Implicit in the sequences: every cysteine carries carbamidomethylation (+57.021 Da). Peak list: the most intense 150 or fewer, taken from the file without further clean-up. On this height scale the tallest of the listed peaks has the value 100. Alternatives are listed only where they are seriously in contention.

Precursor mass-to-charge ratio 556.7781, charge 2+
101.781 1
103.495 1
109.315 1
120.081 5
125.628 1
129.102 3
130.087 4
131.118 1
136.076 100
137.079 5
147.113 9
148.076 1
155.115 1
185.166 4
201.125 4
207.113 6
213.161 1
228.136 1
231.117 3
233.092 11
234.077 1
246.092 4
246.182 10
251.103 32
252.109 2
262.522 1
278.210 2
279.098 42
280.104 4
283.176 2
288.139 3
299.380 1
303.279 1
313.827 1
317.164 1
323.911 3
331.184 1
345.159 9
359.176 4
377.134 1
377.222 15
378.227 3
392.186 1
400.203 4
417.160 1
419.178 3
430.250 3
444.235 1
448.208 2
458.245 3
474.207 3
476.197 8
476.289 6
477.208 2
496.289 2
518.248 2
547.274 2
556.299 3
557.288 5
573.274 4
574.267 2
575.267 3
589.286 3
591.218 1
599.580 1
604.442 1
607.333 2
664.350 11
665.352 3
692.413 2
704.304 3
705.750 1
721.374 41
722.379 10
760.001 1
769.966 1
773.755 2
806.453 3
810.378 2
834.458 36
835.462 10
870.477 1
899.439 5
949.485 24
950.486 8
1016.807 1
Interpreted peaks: 147.113 y1 +K, 246.182 y2 +V, 377.222 y3 +M, 476.289 y4 +V, 607.333 y5 +M, 664.350 y6 +G, 721.374 y7 +G, 834.458 y8 +L, 949.485 y9 +D, 279.098 b2 +YD, 392.186 b3 +L, 129.102 y1-H2O, 130.087 y1-NH3, 251.103 a2, 228.136 int LGG, 231.117 int MV, 246.092 int GGM, 288.139 int GMV, 345.159 int GGMV, 359.176 int LGGM, 419.178 int GMVM, 136.076 Y immonium, 137.079 Y immonium iso1, 252.109 a2 iso1, 280.104 b2 iso1, 378.227 y3 iso1, 665.352 y6 iso1, 722.379 y7 iso1, 835.462 y8 iso1, 950.486 y9 iso1
Proposed peptide: YDLGGMVMVK
Posterior probability: 99%
PTMs: none
Elemental formula: C49H81N11O14S2
Precursor mass error: +1.0 ppm
Bond coverage: 9 of 9
Protein's organism: Mus musculus
Order not fixed by the main ion series: none

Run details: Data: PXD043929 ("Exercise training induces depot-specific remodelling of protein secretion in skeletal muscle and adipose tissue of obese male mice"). The material is from Mus musculus. Sample conditions: material: visceral (epididymal) adipose tissue explant secretome; treatment: exercise training; health: obese; medium: EX-CELL 325 PF CHO serum-free medium. Proteins were digested with trypsin.